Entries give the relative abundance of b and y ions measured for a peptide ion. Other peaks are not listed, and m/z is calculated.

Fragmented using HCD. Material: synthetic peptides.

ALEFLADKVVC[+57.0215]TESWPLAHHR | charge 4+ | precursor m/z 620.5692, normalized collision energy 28
m/z: 175.119; Int: 134 y1
m/z: 185.128; Int: 745 b2
m/z: 225.122; Int: 73 y3^2
m/z: 312.178; Int: 85 y2
m/z: 314.171; Int: 313 b3
m/z: 365.709; Int: 552 y6^2
m/z: 449.237; Int: 95 y3
m/z: 458.749; Int: 138 y7^2
m/z: 461.239; Int: 104 b4
m/z: 502.265; Int: 196 y8^2
m/z: 520.274; Int: 142 y4
m/z: 543.813; Int: 60 b10^2
m/z: 573.963; Int: 99 y14^3
m/z: 612.305; Int: 350 y15^3
m/z: 617.310; Int: 271 y10^2
m/z: 633.358; Int: 78 y5
m/z: 635.984; Int: 616 y16^3
m/z: 673.679; Int: 646 y17^3
m/z: 674.352; Int: 418 b12^2
m/z: 697.325; Int: 379 y11^2
m/z: 722.702; Int: 936 y18^3
m/z: 723.366; Int: 704 b19^3
m/z: 730.411; Int: 836 y6
m/z: 746.859; Int: 201 y12^2
m/z: 760.388; Int: 403 b7
m/z: 765.716; Int: 999 y19^3
m/z: 796.394; Int: 108 y13^2
m/z: 803.411; Int: 136 y20^3
m/z: 860.441; Int: 123 y14^2
m/z: 953.473; Int: 111 y16^2
m/z: 987.551; Int: 105 b9
m/z: 1003.522; Int: 110 y8

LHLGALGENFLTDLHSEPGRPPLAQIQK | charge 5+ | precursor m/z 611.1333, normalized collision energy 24
m/z: 147.113; Int: 21 y1
m/z: 251.150; Int: 58 b2
m/z: 303.192; Int: 24 b6^2
m/z: 331.703; Int: 22 b7^2
m/z: 364.234; Int: 25 b3
m/z: 396.224; Int: 64 b8^2
m/z: 421.256; Int: 9 b4
m/z: 453.246; Int: 88 b9^2
m/z: 492.293; Int: 171 b5
m/z: 519.955; Int: 14 y14^3
m/z: 526.780; Int: 154 b10^2
m/z: 557.649; Int: 84 y15^3
m/z: 583.322; Int: 47 b11^2
m/z: 595.992; Int: 99 y16^3
m/z: 602.862; Int: 87 y11^2
m/z: 605.377; Int: 193 b6
m/z: 629.674; Int: 999 y17^3
m/z: 662.398; Int: 155 b7
m/z: 667.369; Int: 985 y18^3
m/z: 667.383; Int: 985 y12^2
m/z: 691.359; Int: 14 b13^2
m/z: 710.899; Int: 55 y13^2
m/z: 716.392; Int: 323 y19^3
m/z: 754.406; Int: 236 y20^3
m/z: 779.428; Int: 28 y14^2
m/z: 791.441; Int: 125 b8
m/z: 797.420; Int: 17 y21^3
m/z: 816.427; Int: 42 y22^3
m/z: 816.431; Int: 42 b15^2
m/z: 822.436; Int: 49 b23^3
m/z: 893.484; Int: 21 y16^2
m/z: 905.484; Int: 110 b9
m/z: 944.008; Int: 17 y17^2
m/z: 1052.552; Int: 28 b10

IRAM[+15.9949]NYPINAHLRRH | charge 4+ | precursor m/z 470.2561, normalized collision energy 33
m/z: 156.077; Int: 74 y1
m/z: 171.118; Int: 3 b3^2
m/z: 244.636; Int: 24 b4^2
m/z: 270.192; Int: 29 b2
m/z: 291.185; Int: 3 y4^2
m/z: 301.658; Int: 37 b5^2
m/z: 312.178; Int: 14 y2
m/z: 341.230; Int: 22 b3
m/z: 359.715; Int: 2 y5^2
m/z: 371.884; Int: 48 y9^3
m/z: 383.189; Int: 25 b6^2
m/z: 395.233; Int: 14 y6^2
m/z: 426.239; Int: 3 y10^3
m/z: 452.255; Int: 131 y7^2
m/z: 468.279; Int: 2 y3
m/z: 488.258; Int: 95 b8^2
m/z: 488.265; Int: 95 b4
m/z: 508.797; Int: 156 y8^2
m/z: 557.323; Int: 999 y9^2
m/z: 588.978; Int: 6 y14^3
m/z: 602.308; Int: 326 b5
m/z: 638.855; Int: 18 y10^2
m/z: 695.876; Int: 5 y11^2
m/z: 765.371; Int: 24 b6

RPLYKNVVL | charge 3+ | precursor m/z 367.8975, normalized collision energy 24
m/z: 132.102; Int: 786 y1
m/z: 254.161; Int: 98 b2
m/z: 329.705; Int: 98 b5^2
m/z: 367.245; Int: 495 b3
m/z: 386.727; Int: 148 b6^2
m/z: 436.261; Int: 999 b7^2
m/z: 473.292; Int: 37 y8^2
m/z: 485.795; Int: 225 b8^2
m/z: 530.309; Int: 252 b4
m/z: 658.404; Int: 300 b5
m/z: 772.446; Int: 67 b6
m/z: 871.515; Int: 36 b7

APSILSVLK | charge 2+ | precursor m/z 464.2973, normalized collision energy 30
m/z: 147.113; Int: 205 y1
m/z: 169.097; Int: 194 b2
m/z: 256.129; Int: 68 b3
m/z: 260.197; Int: 127 y2
m/z: 359.265; Int: 34 y3
m/z: 369.213; Int: 34 b4
m/z: 428.779; Int: 999 y8^2
m/z: 446.297; Int: 135 y4
m/z: 482.297; Int: 85 b5
m/z: 559.381; Int: 310 y5
m/z: 672.465; Int: 189 y6
m/z: 759.497; Int: 663 y7
m/z: 856.550; Int: 92 y8

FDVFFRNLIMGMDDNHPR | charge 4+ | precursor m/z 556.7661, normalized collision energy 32
m/z: 175.119; Int: 129 y1
m/z: 205.119; Int: 58 y3^2
m/z: 262.140; Int: 131 y4^2
m/z: 263.103; Int: 891 b2
m/z: 272.172; Int: 896 y2
m/z: 319.654; Int: 85 y5^2
m/z: 362.171; Int: 146 b3
m/z: 377.167; Int: 132 y6^2
m/z: 406.708; Int: 15 b6^2
m/z: 409.231; Int: 149 y3
m/z: 442.688; Int: 230 y7^2
m/z: 463.730; Int: 25 b7^2
m/z: 471.198; Int: 526 y8^2
m/z: 509.239; Int: 21 b4
m/z: 520.272; Int: 24 b8^2
m/z: 523.274; Int: 340 y4
m/z: 523.586; Int: 26 y13^3
m/z: 536.719; Int: 627 y9^2
m/z: 572.608; Int: 108 y14^3
m/z: 593.261; Int: 46 y10^2
m/z: 621.631; Int: 231 y15^3
m/z: 638.300; Int: 327 y5
m/z: 654.654; Int: 105 y16^3
m/z: 692.996; Int: 39 y17^3
m/z: 753.327; Int: 638 y6
m/z: 784.875; Int: 47 y13^2
m/z: 858.409; Int: 150 y14^2
m/z: 884.368; Int: 197 y7
m/z: 926.452; Int: 175 b7
m/z: 931.943; Int: 154 y15^2
m/z: 941.389; Int: 999 y8
m/z: 1039.536; Int: 192 b8
m/z: 1072.430; Int: 584 y9
m/z: 1152.620; Int: 47 b9

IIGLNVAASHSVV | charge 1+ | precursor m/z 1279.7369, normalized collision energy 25
m/z: 528.278; Int: 220 y5
m/z: 599.315; Int: 292 y6
m/z: 670.352; Int: 340 y7
m/z: 839.499; Int: 139 b9
m/z: 883.463; Int: 174 y9
m/z: 976.557; Int: 480 b10
m/z: 1053.569; Int: 207 y11
m/z: 1063.589; Int: 435 b11
m/z: 1162.658; Int: 999 b12

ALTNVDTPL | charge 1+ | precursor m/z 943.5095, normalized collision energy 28
m/z: 229.155; Int: 577 y2
m/z: 400.219; Int: 353 b4
m/z: 499.287; Int: 979 b5
m/z: 614.314; Int: 283 b6
m/z: 715.362; Int: 999 b7

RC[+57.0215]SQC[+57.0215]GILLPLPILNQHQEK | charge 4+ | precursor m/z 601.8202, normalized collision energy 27
m/z: 147.113; Int: 25 y1
m/z: 266.618; Int: 19 b4^2
m/z: 346.634; Int: 23 b5^2
m/z: 375.145; Int: 80 b6^2
m/z: 404.171; Int: 18 b3
m/z: 404.214; Int: 17 y3
m/z: 431.687; Int: 156 b7^2
m/z: 439.582; Int: 96 y11^3
m/z: 477.277; Int: 45 y12^3
m/z: 488.229; Int: 130 b8^2
m/z: 505.275; Int: 17 y8^2
m/z: 532.230; Int: 56 b4
m/z: 541.273; Int: 24 y4
m/z: 544.771; Int: 37 b9^2
m/z: 553.801; Int: 702 y9^2
m/z: 610.343; Int: 32 y10^2
m/z: 658.870; Int: 999 y11^2
m/z: 692.260; Int: 48 b5
m/z: 715.412; Int: 236 y12^2
m/z: 749.282; Int: 300 b6
m/z: 753.389; Int: 24 b19^3
m/z: 771.954; Int: 203 y13^2
m/z: 783.374; Int: 50 y6
m/z: 857.007; Int: 19 y15^2
m/z: 862.366; Int: 240 b7
m/z: 896.458; Int: 72 y7
m/z: 975.450; Int: 209 b8
m/z: 1088.534; Int: 50 b9
m/z: 1106.595; Int: 200 y9
m/z: 1316.732; Int: 49 y11

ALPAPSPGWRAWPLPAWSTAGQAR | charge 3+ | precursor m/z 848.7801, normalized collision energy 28
m/z: 175.119; Int: 29 y1
m/z: 185.128; Int: 111 b2
m/z: 246.156; Int: 9 y2
m/z: 282.181; Int: 173 b3
m/z: 353.218; Int: 74 b4
m/z: 431.236; Int: 62 y4
m/z: 438.720; Int: 12 y8^2
m/z: 502.273; Int: 61 y5
m/z: 522.765; Int: 384 y10^2
m/z: 603.321; Int: 82 y6
m/z: 627.833; Int: 44 y12^2
m/z: 645.841; Int: 23 b12^2
m/z: 690.353; Int: 165 y7
m/z: 694.367; Int: 16 b13^2
m/z: 834.442; Int: 17 y15^2
m/z: 876.432; Int: 123 y8
m/z: 947.469; Int: 36 y9
m/z: 955.992; Int: 20 y17^2
m/z: 1004.519; Int: 281 y18^2
m/z: 1044.522; Int: 327 y10
m/z: 1048.035; Int: 69 y19^2
m/z: 1096.561; Int: 999 y20^2
m/z: 1132.080; Int: 99 y21^2
m/z: 1180.606; Int: 340 y22^2
m/z: 1254.659; Int: 46 y12
m/z: 1290.674; Int: 19 b12
m/z: 1500.811; Int: 21 b14

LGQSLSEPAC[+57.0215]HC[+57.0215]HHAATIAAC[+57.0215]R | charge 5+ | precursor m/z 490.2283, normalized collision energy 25
m/z: 168.078; Int: 3 y2^2
m/z: 171.113; Int: 40 b2
m/z: 175.119; Int: 26 y1
m/z: 203.597; Int: 34 y3^2
m/z: 239.116; Int: 94 y4^2
m/z: 295.658; Int: 9 y5^2
m/z: 299.171; Int: 95 b3
m/z: 335.150; Int: 149 y2
m/z: 346.181; Int: 5 y6^2
m/z: 386.203; Int: 145 b4
m/z: 406.187; Int: 416 y3
m/z: 477.224; Int: 346 y4
m/z: 485.748; Int: 45 y9^2
m/z: 499.287; Int: 49 b5
m/z: 522.227; Int: 35 y13^3
m/z: 545.906; Int: 28 y14^3
m/z: 554.277; Int: 12 y10^2
m/z: 578.257; Int: 999 y15^3
m/z: 586.260; Int: 21 b16^3
m/z: 590.308; Int: 32 y5
m/z: 619.942; Int: 99 b17^3
m/z: 621.272; Int: 37 y16^3
m/z: 634.293; Int: 18 y11^2
m/z: 650.282; Int: 286 y17^3
m/z: 691.356; Int: 40 y6
m/z: 702.822; Int: 23 y12^2
m/z: 715.362; Int: 7 b7
m/z: 716.988; Int: 25 y19^3
m/z: 762.393; Int: 41 y7
m/z: 782.838; Int: 23 y13^2
m/z: 818.356; Int: 18 y14^2
m/z: 833.430; Int: 28 y8
m/z: 866.883; Int: 44 y15^2
m/z: 929.410; Int: 24 b17^2

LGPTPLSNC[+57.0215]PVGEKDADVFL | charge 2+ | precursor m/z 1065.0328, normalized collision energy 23
m/z: 171.113; Int: 171 b2
m/z: 268.166; Int: 109 b3
m/z: 279.170; Int: 380 y2
m/z: 369.213; Int: 464 b4
m/z: 378.239; Int: 66 y3
m/z: 466.266; Int: 143 b5
m/z: 493.266; Int: 32 y4
m/z: 564.303; Int: 37 y5
m/z: 579.350; Int: 430 b6
m/z: 666.382; Int: 120 b7
m/z: 780.425; Int: 96 b8
m/z: 783.385; Int: 135 b15^2
m/z: 807.425; Int: 257 y7
m/z: 818.904; Int: 215 b16^2
m/z: 832.403; Int: 32 y15^2
m/z: 876.417; Int: 995 b17^2
m/z: 880.930; Int: 999 y16^2
m/z: 925.951; Int: 996 b18^2
m/z: 936.467; Int: 61 y8
m/z: 940.456; Int: 398 b9
m/z: 979.980; Int: 735 y18^2
m/z: 993.489; Int: 524 y9
m/z: 999.485; Int: 620 b19^2
m/z: 1008.491; Int: 447 y19^2
m/z: 1037.508; Int: 44 b10
m/z: 1136.577; Int: 650 b11
m/z: 1189.610; Int: 531 y11
m/z: 1193.598; Int: 81 b12
m/z: 1322.641; Int: 290 b13
m/z: 1349.641; Int: 155 y12
m/z: 1450.736; Int: 69 b14
m/z: 1463.683; Int: 166 y13
m/z: 1550.716; Int: 328 y14
m/z: 1565.763; Int: 60 b15
m/z: 1636.800; Int: 57 b16
m/z: 1663.800; Int: 41 y15
m/z: 1751.827; Int: 65 b17
m/z: 1760.852; Int: 480 y16
m/z: 1850.895; Int: 47 b18